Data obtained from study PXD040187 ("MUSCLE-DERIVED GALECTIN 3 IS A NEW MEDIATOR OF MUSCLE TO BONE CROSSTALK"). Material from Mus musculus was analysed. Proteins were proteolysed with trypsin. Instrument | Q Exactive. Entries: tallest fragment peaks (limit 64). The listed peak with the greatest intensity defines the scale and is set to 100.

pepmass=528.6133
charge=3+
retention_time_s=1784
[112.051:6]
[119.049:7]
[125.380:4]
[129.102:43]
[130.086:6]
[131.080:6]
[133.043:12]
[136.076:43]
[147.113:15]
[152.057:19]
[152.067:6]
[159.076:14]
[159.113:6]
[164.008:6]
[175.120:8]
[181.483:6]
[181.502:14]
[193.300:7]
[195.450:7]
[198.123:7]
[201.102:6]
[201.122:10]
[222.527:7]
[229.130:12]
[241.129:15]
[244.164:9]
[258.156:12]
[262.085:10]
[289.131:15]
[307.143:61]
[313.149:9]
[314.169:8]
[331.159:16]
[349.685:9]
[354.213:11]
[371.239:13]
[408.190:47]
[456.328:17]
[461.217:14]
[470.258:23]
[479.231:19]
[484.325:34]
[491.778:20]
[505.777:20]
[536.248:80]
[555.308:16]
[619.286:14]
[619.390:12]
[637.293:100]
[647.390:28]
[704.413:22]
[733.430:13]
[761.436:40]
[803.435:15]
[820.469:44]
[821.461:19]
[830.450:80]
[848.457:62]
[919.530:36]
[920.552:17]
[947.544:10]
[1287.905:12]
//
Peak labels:
y1-H2O: 129.102
y1-NH3: 130.086
internal-TG-CO: 131.080
imm. C(cam): 133.043
imm. Y: 136.076
y1: 147.113
internal-TG: 159.076
internal-VT: 201.122
b2-NH3: 241.129
b2: 258.156
internal-TC[Carbamidomethyl]: 262.085
y2-H2O: 289.131
y2: 307.143
internal-TGAT: 331.159
b3-NH3: 354.213
b3: 371.239
y3: 408.190
a4: 456.328
y4-H2O: 461.217
y4: 479.231
b4: 484.325
y5: 536.248
y6-H2O: 619.286
a5: 619.390
y6: 637.293
b5: 647.390
b6: 704.413
a7: 733.430
b7: 761.436
a8: 820.469
b8-H2O: 830.450
b8: 848.457
a9: 919.530
b9: 947.544
Match: TRIIYGGSVTGATC[Carbamidomethyl]K, probability 99%
Mods: carbamidomethylation on C14 | Molecular formula: C67H114N20O22S | Mass error: +2.7 ppm | Share of listed intensity explained: 76% | Bonds covered: 13 of 14 | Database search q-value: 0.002 | Species: Mus musculus | Precursor neutral mass: 1582.818 Da